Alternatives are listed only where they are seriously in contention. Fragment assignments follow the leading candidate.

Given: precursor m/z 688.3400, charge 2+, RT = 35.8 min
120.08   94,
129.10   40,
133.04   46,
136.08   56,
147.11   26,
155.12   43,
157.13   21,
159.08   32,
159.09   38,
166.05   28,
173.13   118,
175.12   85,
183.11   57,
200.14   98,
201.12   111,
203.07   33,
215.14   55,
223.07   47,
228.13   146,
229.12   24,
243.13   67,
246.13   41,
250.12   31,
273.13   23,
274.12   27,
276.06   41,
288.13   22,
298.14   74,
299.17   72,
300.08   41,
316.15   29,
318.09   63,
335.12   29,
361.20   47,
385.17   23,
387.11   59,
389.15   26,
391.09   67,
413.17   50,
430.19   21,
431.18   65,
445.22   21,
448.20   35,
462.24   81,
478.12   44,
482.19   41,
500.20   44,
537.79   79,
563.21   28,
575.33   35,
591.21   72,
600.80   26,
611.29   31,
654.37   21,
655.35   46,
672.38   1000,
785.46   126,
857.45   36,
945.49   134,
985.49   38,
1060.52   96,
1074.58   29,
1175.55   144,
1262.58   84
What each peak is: 175.12 -> y1+ +R, 361.20 -> y2+ +W, 462.24 -> y3+ +T, 575.33 -> y4+ +L, 672.38 -> y5+ +P, 785.46 -> y6+ +I, 945.49 -> y7+ +C[+57.0215], 1060.52 -> y8+ +D, 1175.55 -> y9+ +D, 1262.58 -> y10+ +S, 201.12 -> b2+ +LS, 316.15 -> b3+ +D, 431.18 -> b4+ +D, 591.21 -> b5+ +C[+57.0215], 445.22 -> y3-NH3+, 654.37 -> y5-H2O+, 655.35 -> y5-NH3+, 183.11 -> b2-H2O+, 298.14 -> b3-H2O+, 413.17 -> b4-H2O+, 173.13 -> a2+, 563.21 -> a5+, 203.07 -> internal-SD, 215.14 -> internal-LT, 246.13 -> internal-C[+57.0215]I-CO, 274.12 -> internal-C[+57.0215]I, 276.06 -> internal-DC[+57.0215], 288.13 -> internal-TW, 300.08 -> internal-SDD-H2O, 318.09 -> internal-SDD, 389.15 -> internal-DC[+57.0215]I, 391.09 -> internal-DDC[+57.0215], 478.12 -> internal-SDDC[+57.0215], 133.04 -> imm. C(cam), 159.09 -> imm. W
Interpretation: LSDDC[+57.0215]IPLTWR
Confidence: firm
PTMs: carbamidomethylation on C5 | Formula: C60H94N16O19S | Matched intensity: 70% | Protein: CD320 antigen (CD320, Q9NPF0) | Position in protein: 141-151 | Species: Homo sapiens | Order taken from the database: none

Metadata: The sample comes from Homo sapiens. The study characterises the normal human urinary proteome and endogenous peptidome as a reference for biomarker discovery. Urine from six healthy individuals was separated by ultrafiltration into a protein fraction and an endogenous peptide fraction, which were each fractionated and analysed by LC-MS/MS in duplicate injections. Sample details: material: urine; clinical group: healthy; extract: protein fraction (ultrafiltration retentate, digested); fraction: fraction 3-5; method: LC-MS/MS, Q Exactive. The data were collected using HCD fragmentation.